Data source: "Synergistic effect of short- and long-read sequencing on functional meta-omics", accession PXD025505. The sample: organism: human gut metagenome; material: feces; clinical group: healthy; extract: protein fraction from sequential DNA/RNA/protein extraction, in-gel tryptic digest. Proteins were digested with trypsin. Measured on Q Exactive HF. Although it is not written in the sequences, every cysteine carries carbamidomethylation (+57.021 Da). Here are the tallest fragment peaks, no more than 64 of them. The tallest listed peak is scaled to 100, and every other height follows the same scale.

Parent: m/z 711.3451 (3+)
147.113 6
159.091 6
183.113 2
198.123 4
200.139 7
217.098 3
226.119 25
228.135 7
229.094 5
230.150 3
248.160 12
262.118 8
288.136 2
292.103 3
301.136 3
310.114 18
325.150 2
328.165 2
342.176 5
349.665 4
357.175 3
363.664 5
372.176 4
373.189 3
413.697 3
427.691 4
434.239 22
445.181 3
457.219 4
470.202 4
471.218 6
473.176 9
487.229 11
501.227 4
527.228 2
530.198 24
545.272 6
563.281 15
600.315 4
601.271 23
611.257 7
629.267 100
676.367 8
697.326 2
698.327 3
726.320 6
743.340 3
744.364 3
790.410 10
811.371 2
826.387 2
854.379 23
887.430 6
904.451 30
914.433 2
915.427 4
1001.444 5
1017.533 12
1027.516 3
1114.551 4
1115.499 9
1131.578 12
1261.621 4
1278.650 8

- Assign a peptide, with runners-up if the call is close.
  DGHYGVPQFNINNLEWTK [99%]

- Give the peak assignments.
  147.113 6 y_1
159.091 6 Imm-W
183.113 2 ?
198.123 4 internal PQ-CO
200.139 7 internal NI-CO
217.098 3 ?
226.119 25 internal PQ
228.135 7 internal NI
229.094 5 internal NN
230.150 3 y_2-H2O
248.160 12 y_2
262.118 8 internal FN
288.136 2 internal WT
292.103 3 b_3-H2O
301.136 3 ?
310.114 18 b_3
325.150 2 ?
328.165 2 ?
342.176 5 internal NIN
349.665 4 ?
357.175 3 internal NLE
363.664 5 b_7++
372.176 4 ?
373.189 3 internal PQF
413.697 3 ?
427.691 4 b_8++
434.239 22 y_3
445.181 3 a_4
457.219 4 internal HYGV
470.202 4 ?
471.218 6 internal NNLE
473.176 9 b_4
487.229 11 internal PQFN
501.227 4 b_9++
527.228 2 ?
530.198 24 b_5
545.272 6 y_4-H2O
563.281 15 y_4
600.315 4 internal PQFNI
601.271 23 a_6
611.257 7 b_6-H2O
629.267 100 b_6
676.367 8 y_5
697.326 2 ?
698.327 3 a_7
726.320 6 b_7
743.340 3 ?
744.364 3 ?
790.410 10 y_6
811.371 2 ?
826.387 2 a_8
854.379 23 b_8
887.430 6 y_7-NH3
904.451 30 y_7
914.433 2 ?
915.427 4 ?
1001.444 5 b_9
1017.533 12 y_8
1027.516 3 ?
1114.551 4 y_9-NH3
1115.499 9 b_10
1131.578 12 y_9
1261.621 4 y_10-NH3
1278.650 8 y_10

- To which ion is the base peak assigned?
  The peak at m/z 629.267 is b_6: the first 6 residues (DGHYGV), charge 1+.

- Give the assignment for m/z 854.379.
  m/z 854.379, ion b_8, the first 8 residues (DGHYGVPQ), charge 1+.